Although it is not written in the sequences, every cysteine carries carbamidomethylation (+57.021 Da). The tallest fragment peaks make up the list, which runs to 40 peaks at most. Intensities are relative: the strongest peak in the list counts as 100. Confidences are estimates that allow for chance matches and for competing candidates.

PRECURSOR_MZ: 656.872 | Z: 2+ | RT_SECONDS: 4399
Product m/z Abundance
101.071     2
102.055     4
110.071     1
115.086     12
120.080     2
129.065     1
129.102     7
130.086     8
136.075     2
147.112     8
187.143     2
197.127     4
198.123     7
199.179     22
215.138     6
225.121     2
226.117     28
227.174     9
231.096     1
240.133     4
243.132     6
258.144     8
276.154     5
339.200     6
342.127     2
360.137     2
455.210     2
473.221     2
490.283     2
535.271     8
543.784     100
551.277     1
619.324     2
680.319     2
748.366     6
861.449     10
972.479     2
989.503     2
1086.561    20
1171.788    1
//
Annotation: y(1) = 147.112, y(2) = 276.154, y(4) = 490.283, y(5) = 619.324, y(6) = 748.366, y(7) = 861.449, y(8) = 989.503, y(9) = 1086.561, y(9)²⁺ = 543.784, b(2) = 227.174, y(1)-H2O = 129.102, y(1)-NH3 = 130.086, y(2)-H2O = 258.144, y(8)-NH3 = 972.479, y(9)-NH3²⁺ = 535.271, a(2) = 199.179, internal-TI-CO = 187.143, internal-TI-H2O = 197.127, internal-PQ-CO = 198.123, internal-TI = 215.138, internal-LE-H2O = 225.121, internal-PQ = 226.117, internal-ET = 231.096, internal-LE = 243.132, internal-IPQ = 339.200, internal-EET-H2O = 342.127, internal-EET = 360.137, internal-LEET = 473.221, imm Q = 101.071, imm E = 102.055
ID: LIPQLEETIEK (confidence 0.99)
Mods: none | Chemical formula: C59H101N13O20 | Backbone bonds with an ion: 8 of 10 | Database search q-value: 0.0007

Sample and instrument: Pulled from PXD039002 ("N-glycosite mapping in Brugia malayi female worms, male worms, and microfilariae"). Species sampled: Brugia malayi. Experimental condition: material: whole worms; time: adult female; treatment: PNGase F deglycosylation in 18O water; extract: total tryptic peptides (no enrichment). The digestion used trypsin. Instrument and fragmentation method: Q Exactive, HCD.